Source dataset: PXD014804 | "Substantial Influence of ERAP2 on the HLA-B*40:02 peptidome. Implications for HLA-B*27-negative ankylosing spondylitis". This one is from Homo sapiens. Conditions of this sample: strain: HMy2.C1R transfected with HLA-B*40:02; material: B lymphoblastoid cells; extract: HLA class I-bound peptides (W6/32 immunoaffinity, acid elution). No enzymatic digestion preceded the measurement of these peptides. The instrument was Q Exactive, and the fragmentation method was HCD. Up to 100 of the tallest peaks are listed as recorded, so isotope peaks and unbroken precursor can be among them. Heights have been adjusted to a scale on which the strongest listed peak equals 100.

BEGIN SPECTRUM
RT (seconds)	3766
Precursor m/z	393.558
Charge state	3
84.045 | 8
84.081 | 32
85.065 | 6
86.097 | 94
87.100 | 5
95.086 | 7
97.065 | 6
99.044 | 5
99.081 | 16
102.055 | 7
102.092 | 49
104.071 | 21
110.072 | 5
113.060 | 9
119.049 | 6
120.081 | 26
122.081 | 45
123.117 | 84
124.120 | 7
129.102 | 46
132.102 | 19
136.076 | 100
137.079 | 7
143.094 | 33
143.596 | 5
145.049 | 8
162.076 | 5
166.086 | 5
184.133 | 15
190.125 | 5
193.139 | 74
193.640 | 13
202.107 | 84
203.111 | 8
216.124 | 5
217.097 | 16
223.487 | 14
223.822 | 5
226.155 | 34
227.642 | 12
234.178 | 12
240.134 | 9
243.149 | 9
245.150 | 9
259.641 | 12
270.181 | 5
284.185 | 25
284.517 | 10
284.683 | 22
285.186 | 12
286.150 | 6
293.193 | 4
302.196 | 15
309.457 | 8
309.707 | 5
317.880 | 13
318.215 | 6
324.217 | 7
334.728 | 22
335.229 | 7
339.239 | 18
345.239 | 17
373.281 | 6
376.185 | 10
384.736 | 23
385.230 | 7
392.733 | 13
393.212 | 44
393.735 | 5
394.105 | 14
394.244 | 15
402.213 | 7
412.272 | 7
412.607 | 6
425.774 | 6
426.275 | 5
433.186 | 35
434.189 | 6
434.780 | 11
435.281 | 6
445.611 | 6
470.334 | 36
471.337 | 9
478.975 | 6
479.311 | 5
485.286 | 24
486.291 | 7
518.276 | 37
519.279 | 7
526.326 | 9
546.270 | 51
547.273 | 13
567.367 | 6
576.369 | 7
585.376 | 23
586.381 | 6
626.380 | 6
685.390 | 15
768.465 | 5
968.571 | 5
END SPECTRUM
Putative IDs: {"REM(+15.99)IYPKLL": "99%"}
Modified residues: oxidation on M3 | Intensity explained: 30% | Bond coverage: 6 of 8 | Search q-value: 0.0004 | Protein match: Androgen-induced gene 1 protein (AIG1, Q9NVV5) | Position in protein: 113-121 | Observed mass: 1177.652 Da | Residues whose order the peaks leave open: R1-E2, K7-L8
Fragment ions: 132.102 y1 | 373.281 y3 | 470.334 y4 | 286.150 b2 | 433.186 b3 | 217.097 b3 2+ | 546.270 b4 | 518.276 a4 | 339.239 int(PKL) | 84.045 imm(E-H2O) | 84.081 imm(K-NH3) | 86.097 imm(L/I) | 102.055 imm(E) | 136.076 imm(Y) | 87.100 imm(L/I) 13C | 137.079 imm(Y) 13C | 434.189 b3 13C | 471.337 y4 13C | 519.279 a4 13C | 547.273 b4 13C